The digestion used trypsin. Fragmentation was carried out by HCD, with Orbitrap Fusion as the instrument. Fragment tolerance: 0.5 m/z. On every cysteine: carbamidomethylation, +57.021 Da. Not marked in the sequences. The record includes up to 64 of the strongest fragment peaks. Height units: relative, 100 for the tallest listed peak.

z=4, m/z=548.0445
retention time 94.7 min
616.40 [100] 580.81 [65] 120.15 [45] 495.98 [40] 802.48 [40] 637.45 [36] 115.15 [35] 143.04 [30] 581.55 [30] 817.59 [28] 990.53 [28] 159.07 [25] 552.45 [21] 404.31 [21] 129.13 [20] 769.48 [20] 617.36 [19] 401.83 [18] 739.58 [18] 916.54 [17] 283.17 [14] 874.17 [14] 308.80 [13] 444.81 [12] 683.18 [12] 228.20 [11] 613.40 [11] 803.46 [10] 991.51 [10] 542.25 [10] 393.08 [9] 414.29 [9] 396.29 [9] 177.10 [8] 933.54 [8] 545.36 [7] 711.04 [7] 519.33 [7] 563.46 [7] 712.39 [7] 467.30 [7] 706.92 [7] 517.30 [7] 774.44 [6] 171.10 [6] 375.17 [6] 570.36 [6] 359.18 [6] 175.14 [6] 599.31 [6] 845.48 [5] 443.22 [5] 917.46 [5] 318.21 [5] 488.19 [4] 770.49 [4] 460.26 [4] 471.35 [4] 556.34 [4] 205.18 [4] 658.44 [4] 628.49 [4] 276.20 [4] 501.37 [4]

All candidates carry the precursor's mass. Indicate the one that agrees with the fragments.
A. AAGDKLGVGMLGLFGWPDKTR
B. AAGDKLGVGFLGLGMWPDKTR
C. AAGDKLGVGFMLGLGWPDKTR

Best fit: B
Number of matched b and y ions: 22 for A, 30 for B and 24 for C.

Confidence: high, 99%
Fragment matches: 115.15 (a2), 120.15 (immonium F), 143.04 (b2), 159.07 (immonium W), 175.14 (y1), 276.20 (y2), 308.80 (y5 2+), 401.83 (y6 2+), 404.31 (y3), 443.22 (b5), 467.30 (y7 2+), 495.98 (y8 2+), 501.37 (y4-H2O), 519.33 (y4), 552.45 (y9 2+), 556.34 (b6), 580.81 (y10 2+), 599.31 (y5-NH3), 613.40 (b7), 616.40 (y5), 617.36 (y5 13C), 637.45 (y11 2+), 683.18 (y19 3+), 711.04 (y12 2+), 712.39 (b8), 739.58 (y13 2+), 769.48 (b9), 770.49 (b9 13C), 802.48 (y6), 803.46 (y6 13C), 817.59 (y15 2+), 874.17 (y16 2+), 916.54 (b10), 917.46 (b10 13C), 933.54 (y7), 990.53 (y8), 991.51 (y8 13C)